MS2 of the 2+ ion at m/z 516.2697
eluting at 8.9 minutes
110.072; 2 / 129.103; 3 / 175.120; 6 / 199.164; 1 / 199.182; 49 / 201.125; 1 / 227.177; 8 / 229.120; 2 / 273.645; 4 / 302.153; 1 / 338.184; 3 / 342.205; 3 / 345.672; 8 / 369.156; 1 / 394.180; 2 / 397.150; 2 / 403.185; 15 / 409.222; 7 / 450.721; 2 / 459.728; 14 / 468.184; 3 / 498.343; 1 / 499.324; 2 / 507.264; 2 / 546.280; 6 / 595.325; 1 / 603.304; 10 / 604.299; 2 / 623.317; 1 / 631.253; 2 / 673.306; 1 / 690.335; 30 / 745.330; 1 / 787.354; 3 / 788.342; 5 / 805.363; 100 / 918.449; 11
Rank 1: LIDSGHAYR
Confidence: confident
Theoretical neutral mass: 1030.5196 Da
Precursor error: +5.1 ppm
Matched intensity: 95%
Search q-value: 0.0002
Source protein: Cysteine--tRNA ligase (cysS, A0A4P6HKR2)
Location: 127-135
Precursor neutral mass: 1030.525 Da
Stretches of unproven order: none
Peak identities:
110.072; 2 imm. H / 129.103; 3 unknown / 175.120; 6 y1 / 199.164; 1 unknown / 199.182; 49 a2 / 201.125; 1 int(ID-28) / 227.177; 8 b2 / 229.120; 2 int(ID) / 273.645; 4 y4^2 / 302.153; 1 y5^2 / 338.184; 3 y2 / 342.205; 3 b3 / 345.672; 8 y6^2 / 369.156; 1 unknown / 394.180; 2 y7-18^2 / 397.150; 2 int(DSGH) / 403.185; 15 y7^2 / 409.222; 7 y3 / 450.721; 2 y8-18^2 / 459.728; 14 y8^2 / 468.184; 3 unknown / 498.343; 1 unknown / 499.324; 2 unknown / 507.264; 2 p-18^2 / 546.280; 6 y4 / 595.325; 1 a6 / 603.304; 10 y5 / 604.299; 2 unknown / 623.317; 1 b6 / 631.253; 2 unknown / 673.306; 1 y6-17 / 690.335; 30 y6 / 745.330; 1 unknown / 787.354; 3 y7-18 / 788.342; 5 y7-17 / 805.363; 100 y7 / 918.449; 11 y8

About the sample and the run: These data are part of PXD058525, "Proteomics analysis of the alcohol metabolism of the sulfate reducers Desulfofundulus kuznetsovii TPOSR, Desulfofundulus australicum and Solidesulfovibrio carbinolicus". Conditions of this sample: material: cells; genotype: wild type; treatment: electron donor: ethanol; dose: 20 mM; medium: sulfate basal medium with cobalt and vitamin B12; time: mid-exponential phase. The proteins were cleaved with trypsin. Spectra from Orbitrap Exploris 480, fragmentation method HCD.